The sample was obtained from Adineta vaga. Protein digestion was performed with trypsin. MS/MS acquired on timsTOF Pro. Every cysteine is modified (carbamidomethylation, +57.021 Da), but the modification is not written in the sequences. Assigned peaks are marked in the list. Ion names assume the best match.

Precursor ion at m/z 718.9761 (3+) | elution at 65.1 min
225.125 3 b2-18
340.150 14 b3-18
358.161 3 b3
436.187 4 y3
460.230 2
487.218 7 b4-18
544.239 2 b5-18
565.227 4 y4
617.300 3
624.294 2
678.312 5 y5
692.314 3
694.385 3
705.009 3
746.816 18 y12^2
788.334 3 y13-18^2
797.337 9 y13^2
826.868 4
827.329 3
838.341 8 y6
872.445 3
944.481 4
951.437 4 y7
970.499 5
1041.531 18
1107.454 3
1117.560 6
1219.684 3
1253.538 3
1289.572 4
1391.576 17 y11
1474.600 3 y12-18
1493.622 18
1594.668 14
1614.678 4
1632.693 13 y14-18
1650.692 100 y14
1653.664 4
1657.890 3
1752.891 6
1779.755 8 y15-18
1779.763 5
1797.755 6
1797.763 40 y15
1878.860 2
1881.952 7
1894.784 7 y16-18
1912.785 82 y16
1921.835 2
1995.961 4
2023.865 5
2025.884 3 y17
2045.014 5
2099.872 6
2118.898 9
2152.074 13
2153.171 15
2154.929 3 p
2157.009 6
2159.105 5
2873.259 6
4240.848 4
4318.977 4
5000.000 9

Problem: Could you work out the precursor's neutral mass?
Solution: Computed: 2153.906 Da. Method: (m/z − 1.00728) × 3.

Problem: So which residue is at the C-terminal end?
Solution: K = lysine.

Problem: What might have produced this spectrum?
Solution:
* ELDFGTTGDHMLCIEECK: 99%

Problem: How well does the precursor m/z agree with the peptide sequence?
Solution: Since the calculated m/z is 718.9762, the error works out to -0.1 ppm.

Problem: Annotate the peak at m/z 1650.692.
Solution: m/z 1650.692 represents y14, namely the last 14 residues (GTTGDHMLCIEECK), charge 1+.

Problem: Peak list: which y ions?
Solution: y3, y4, y5, y6, y7, y11, y12, y13, y14, y15, y16 and y17.